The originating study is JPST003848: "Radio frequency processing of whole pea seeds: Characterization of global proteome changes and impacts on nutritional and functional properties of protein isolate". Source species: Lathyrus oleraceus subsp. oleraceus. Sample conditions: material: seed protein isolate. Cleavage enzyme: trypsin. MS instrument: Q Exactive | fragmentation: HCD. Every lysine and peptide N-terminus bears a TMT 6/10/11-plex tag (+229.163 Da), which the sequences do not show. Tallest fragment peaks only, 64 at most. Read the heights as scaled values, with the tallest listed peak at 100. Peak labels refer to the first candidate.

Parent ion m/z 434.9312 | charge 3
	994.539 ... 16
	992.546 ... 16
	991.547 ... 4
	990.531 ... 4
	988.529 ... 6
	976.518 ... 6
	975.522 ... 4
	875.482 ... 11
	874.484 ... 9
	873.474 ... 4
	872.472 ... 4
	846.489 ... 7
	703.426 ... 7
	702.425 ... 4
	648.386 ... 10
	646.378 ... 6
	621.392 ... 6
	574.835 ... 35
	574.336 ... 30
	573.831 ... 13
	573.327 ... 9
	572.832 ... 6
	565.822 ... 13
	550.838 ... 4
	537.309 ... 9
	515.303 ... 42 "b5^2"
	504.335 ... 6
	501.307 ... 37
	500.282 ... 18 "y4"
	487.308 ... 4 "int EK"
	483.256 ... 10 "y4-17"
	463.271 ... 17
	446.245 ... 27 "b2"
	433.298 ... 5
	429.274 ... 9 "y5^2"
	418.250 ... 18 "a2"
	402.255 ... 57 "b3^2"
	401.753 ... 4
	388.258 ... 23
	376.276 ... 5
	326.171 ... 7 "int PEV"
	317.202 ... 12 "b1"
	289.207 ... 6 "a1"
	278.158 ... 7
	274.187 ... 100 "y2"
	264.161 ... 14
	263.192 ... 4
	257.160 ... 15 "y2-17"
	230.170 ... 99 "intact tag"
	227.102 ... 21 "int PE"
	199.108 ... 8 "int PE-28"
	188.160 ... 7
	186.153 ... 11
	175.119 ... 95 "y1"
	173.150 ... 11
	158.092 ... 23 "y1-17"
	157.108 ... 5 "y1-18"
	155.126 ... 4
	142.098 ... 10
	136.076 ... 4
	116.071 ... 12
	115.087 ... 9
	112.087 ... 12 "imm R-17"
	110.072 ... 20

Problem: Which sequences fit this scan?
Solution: SEKPEVR
Conf.: 98%

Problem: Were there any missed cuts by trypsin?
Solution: Zero missed sites.

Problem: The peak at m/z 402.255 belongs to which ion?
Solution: The ion b3^2 accounts for m/z 402.255: the first 3 residues (SEK), charge 2+.

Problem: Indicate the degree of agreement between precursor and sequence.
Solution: Taking 434.9309 as the calculated m/z, the error equals +0.7 ppm.

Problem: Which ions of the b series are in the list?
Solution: b1, b2, b3 and b5.